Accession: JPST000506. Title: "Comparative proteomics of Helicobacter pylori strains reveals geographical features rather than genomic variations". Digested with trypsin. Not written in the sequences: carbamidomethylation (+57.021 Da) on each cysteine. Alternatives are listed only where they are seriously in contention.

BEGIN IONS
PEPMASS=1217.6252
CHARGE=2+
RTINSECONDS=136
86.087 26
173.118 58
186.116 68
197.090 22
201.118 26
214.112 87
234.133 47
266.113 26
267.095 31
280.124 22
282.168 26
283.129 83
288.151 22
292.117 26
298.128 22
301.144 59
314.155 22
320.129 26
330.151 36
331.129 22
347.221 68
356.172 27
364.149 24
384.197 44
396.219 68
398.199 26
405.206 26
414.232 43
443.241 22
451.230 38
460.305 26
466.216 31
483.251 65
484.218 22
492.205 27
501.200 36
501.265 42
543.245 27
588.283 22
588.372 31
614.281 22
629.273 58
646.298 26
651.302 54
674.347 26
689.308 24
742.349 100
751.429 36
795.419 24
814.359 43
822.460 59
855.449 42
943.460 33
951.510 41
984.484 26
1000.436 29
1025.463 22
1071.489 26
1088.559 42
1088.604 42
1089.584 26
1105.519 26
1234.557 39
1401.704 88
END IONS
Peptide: NVSLSIKQYEAIHEAYQILSK
Assignment confidence: 0.90
Runners-up: -
Mods: none | Formula: C110H176N28O34 | Theoretical neutral mass: 2433.2904 Da | Mass error: -22.4 ppm | Share of listed intensity explained: 28% | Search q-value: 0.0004 | Protein match: SabA N-terminal extracellular adhesion domain-containing protein (B0X41_06340, A0AB36KC75) | Species: Helicobacter pylori | Precursor neutral mass: 2433.236 Da
Marked peaks: 197.090 (b2-NH3), 301.144 (b3), 347.221 (y3), 396.219 (b4-H2O), 414.232 (b4), 460.305 (y4), 483.251 (b5-H2O), 501.265 (b5), 588.372 (y5), 751.429 (y6), 822.460 (y7), 951.510 (y8), 1088.559 (y9), 1401.704 (y12)